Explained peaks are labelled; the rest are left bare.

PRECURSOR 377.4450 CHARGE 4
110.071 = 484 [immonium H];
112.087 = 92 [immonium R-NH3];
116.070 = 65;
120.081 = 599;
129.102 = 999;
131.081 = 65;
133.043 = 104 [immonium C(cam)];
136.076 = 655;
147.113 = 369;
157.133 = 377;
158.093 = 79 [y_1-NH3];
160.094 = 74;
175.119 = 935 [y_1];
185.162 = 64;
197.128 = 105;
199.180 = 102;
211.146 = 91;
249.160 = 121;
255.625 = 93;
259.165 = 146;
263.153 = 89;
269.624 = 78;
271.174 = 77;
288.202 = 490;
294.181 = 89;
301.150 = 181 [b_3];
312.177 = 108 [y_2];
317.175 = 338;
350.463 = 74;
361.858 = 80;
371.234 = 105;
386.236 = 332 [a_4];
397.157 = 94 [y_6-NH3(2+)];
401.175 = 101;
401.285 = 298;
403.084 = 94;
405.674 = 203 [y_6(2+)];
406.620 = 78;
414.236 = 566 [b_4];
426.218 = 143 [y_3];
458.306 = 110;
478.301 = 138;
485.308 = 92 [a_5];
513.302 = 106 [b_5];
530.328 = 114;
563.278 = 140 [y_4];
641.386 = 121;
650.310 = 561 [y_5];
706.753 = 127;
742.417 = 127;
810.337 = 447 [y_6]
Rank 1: KGDIVAIC(+57.02)SHNHR
Confidence: high
Elemental formula: C62H103N23O19S | Theoretical neutral mass: 1505.7521 Da | Mass error: -0.8 ppm | Bond coverage: 9 of 12 | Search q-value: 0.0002 | Observed mass: 1505.751 Da | Order taken from the database: K1-D3, A6-I7

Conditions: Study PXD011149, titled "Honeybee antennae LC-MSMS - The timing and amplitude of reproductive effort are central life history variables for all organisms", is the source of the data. The sample was sourced from Apis mellifera. Digestion enzyme: trypsin. Spectra were acquired on Q Exactive.